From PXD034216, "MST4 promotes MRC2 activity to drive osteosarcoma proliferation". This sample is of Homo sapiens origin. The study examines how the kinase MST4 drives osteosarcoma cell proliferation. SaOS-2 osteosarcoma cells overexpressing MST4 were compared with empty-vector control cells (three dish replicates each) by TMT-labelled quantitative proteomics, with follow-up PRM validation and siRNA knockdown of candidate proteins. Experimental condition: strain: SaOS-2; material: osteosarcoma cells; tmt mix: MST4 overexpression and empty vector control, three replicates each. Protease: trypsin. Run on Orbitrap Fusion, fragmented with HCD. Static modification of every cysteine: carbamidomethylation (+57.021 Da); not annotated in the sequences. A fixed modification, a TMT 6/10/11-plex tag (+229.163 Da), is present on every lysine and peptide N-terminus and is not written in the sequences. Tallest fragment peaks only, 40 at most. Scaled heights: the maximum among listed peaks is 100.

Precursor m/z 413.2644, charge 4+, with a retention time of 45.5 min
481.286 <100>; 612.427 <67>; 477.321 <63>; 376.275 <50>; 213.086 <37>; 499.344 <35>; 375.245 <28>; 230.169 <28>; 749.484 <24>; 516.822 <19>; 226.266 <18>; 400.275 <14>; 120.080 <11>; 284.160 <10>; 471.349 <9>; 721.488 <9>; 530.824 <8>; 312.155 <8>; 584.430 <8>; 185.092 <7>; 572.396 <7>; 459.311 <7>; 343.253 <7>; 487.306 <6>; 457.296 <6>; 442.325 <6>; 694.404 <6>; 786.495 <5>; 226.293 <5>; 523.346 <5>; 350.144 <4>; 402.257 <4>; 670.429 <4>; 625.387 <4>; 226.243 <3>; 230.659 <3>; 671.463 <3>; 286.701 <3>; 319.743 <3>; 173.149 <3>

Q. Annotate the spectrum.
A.
m/z 185.092: int(PD-CO)
m/z 213.086: int(PD)
m/z 230.169: whole tag
m/z 286.701: y3-H2O^2
m/z 312.155: int(PDV)
m/z 343.253: b1
m/z 350.144: int(HPD)
m/z 375.245: b5^2
m/z 376.275: y1
m/z 400.275: b2
m/z 459.311: y2-H2O
m/z 471.349: a3
m/z 477.321: y2
m/z 481.286: b7^2
m/z 499.344: b3
m/z 530.824: b8^2
m/z 572.396: y3-H2O
m/z 584.430: a4
m/z 612.427: b4
m/z 671.463: y4-H2O
m/z 721.488: a5
m/z 749.484: b5
m/z 786.495: y5-H2O

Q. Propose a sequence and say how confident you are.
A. LGVLHPDVITK - 99%

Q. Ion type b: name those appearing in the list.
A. b1, b2, b3, b4, b5, b7 and b8.

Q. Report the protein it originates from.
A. Phenylalanine--tRNA ligase beta subunit (FARSB, Q9NSD9), residues 561 to 571.

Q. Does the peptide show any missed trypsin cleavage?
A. The peptide contains none.

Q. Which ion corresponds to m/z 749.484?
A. Peak at m/z 749.484, assigned b5: the first 5 residues (LGVLH), charge 1+.